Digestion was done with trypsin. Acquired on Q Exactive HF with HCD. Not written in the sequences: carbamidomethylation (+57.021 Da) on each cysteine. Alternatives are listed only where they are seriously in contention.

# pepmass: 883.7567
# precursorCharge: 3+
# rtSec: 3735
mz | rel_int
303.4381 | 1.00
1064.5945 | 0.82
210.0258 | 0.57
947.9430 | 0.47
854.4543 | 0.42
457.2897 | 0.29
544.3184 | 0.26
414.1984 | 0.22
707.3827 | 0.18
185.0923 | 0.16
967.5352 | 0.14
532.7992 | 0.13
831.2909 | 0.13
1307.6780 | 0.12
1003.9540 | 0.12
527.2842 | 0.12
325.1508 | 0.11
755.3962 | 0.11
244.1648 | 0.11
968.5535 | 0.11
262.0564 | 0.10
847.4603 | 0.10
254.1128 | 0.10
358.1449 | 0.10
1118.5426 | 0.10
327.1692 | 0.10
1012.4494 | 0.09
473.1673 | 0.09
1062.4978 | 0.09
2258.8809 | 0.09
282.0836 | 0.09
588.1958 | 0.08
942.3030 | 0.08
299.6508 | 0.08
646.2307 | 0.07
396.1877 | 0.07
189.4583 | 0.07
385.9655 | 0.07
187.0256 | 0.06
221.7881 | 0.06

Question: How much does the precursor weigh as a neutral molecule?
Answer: Using (m/z − 1.00728) × 3, the mass is 2648.248 Da.

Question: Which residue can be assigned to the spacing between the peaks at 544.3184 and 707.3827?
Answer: Observed 163.0643, residue mass 163.0633, matched to tyrosine (Y).

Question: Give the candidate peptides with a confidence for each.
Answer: SPSAALVEPMEDDNEPLFYSPGKR
Match confidence: 99%

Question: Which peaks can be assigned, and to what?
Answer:
185.0923	b2+
254.1128	b3-H2O+
325.1508	b4-H2O+
327.1692	internal PSAA
358.1449	internal EPM
396.1877	b5-H2O+
414.1984	b5+
457.2897	y4+
527.2842	b6+
532.7992	y9++
544.3184	y5+
588.1958	internal PMEDD
707.3827	y6+
755.3962	b8+
854.4543	y7+
947.9430	y16++
967.5352	y8+
1003.9540	y17-NH3++
1012.4494	y17++
1064.5945	y9+
1118.5426	y19++
1307.6780	y11+

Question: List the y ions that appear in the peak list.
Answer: y4, y5, y6, y7, y8, y9, y11, y16, y17 and y19.